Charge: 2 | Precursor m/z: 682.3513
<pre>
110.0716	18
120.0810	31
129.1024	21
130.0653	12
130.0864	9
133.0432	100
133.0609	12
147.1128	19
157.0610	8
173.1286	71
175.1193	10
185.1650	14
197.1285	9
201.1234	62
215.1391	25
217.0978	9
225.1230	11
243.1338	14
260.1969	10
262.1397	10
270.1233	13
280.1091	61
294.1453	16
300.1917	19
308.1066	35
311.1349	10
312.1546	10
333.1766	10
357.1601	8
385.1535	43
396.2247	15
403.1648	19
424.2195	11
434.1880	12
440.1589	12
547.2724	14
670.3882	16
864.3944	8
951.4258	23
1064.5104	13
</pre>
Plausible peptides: {"TVVLSSTELGDDK": "99%"}
Formula: C57H98N14O24 | Calculated mass: 1362.6878 Da | Mass error: +0.2 ppm | Intensity explained: 33% | Bond coverage: 8 of 12 | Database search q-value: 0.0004 | Taxon: Spodoptera frugiperda | Observed mass: 1362.688 Da
Explained peaks: {"129.1024": "y1-H2O", "130.0864": "y1-NH3", "147.1128": "y1", "173.1286": "a2", "201.1234": "b2", "262.1397": "y2", "300.1917": "b3", "434.1880": "y4", "547.2724": "y5", "864.3944": "y8", "951.4258": "y9", "1064.5104": "y10"}

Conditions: Organisms in this study: Spodoptera frugiperda and Trichoplusia ni. Recorded for this sample: strain: Sf21; material: cells; extract: tryptic peptides, high pH reversed-phase prefractionated; method: MaxQuant Andromeda peak list, HCD FTMS. The digestion used trypsin. Fragment peaks have been charge-reduced to 1+ wherever their charge could be determined.